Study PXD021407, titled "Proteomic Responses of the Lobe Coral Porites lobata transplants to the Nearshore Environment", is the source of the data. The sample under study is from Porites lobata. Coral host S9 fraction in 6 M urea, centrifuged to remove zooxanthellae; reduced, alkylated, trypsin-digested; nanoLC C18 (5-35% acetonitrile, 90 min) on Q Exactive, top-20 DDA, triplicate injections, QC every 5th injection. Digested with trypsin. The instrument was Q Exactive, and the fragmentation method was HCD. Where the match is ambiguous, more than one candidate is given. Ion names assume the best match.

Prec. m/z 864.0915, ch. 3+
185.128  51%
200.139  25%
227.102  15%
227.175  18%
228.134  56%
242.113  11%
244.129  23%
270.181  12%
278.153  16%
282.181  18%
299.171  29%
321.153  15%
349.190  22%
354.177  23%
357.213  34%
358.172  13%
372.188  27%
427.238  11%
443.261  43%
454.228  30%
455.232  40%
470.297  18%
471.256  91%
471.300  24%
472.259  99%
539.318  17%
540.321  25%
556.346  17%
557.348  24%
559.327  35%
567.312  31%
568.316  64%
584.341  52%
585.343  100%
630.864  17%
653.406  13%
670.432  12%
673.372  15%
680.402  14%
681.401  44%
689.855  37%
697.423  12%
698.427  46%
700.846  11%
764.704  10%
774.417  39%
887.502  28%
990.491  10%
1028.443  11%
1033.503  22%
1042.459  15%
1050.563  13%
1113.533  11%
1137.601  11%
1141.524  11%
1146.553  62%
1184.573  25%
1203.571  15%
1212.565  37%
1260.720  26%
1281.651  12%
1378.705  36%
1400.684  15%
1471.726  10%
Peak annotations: 185.128: b2, 228.134: internal GVA, 242.113: internal PGS, 278.153: y2, 282.181: internal PIA, 299.171: b3, 349.190: y3, 559.327: y5, 673.372: y6, 689.855: y13^2+, 764.704: y22^3+, 774.417: y7, 887.502: y8, 1042.459: b10, 1050.563: y9, 1113.533: a11, 1137.601: y10, 1141.524: b11, 1146.553: y22^2+, 1184.573: a12, 1203.571: y23^2+, 1212.565: b12, 1281.651: y12, 1378.705: y13
Possible peptides:
1. AINPESGFFGVAPGSSYLTNPIAMK and a sodium ion in place of a proton (+21.982 Da), position not fixed by the fragments, 90%
Species: Porites lobata
Observed mass: 2589.253 Da